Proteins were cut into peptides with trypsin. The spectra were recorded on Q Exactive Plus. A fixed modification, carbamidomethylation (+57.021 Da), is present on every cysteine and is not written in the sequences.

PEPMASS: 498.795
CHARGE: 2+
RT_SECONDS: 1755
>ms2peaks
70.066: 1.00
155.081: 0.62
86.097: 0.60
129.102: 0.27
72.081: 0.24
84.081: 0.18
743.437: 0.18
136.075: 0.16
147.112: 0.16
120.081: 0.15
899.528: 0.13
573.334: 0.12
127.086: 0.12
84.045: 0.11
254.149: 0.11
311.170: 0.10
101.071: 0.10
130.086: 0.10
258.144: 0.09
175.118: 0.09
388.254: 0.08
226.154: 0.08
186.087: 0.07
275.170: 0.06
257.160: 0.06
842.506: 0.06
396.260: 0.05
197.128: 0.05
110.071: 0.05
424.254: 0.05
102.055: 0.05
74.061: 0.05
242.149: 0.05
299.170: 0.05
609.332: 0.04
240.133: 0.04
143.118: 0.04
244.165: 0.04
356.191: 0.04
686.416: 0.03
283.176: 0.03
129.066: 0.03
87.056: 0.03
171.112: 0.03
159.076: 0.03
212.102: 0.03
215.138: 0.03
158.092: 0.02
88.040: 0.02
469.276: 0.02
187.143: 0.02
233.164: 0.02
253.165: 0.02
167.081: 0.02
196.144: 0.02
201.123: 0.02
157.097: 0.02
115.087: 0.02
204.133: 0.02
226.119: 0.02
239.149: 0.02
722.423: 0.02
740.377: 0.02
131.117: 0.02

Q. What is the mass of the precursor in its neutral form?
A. 995.575 Da, which is the difference m/z − 1.00728 multiplied by 2.

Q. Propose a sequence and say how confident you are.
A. PGVGIGQLQK 99%

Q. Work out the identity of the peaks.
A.
y1: 147.112
y2: 275.170
y3: 388.254
y5: 573.334
y6: 686.416
y7: 743.437
y8: 842.506
y9: 899.528
b2: 155.081
b3: 254.149
b4: 311.170
b5: 424.254
b7: 609.332
b8: 722.423
y1-H2O: 129.102
y1-NH3: 130.086
y2-H2O: 257.160
y2-NH3: 258.144
a2: 127.086
a3: 226.154
a4: 283.176
a5: 396.260
internal GI-CO: 143.118
internal GV: 157.097
internal GQ-CO: 158.092
internal GI: 171.112
internal GQ: 186.087
internal QL: 242.149
internal IGQ: 299.170
internal GIGQ: 356.191
immonium P: 70.066
immonium V: 72.081
immonium Q-NH3: 84.045
immonium K-NH3: 84.081
immonium L/I: 86.097
immonium Q: 101.071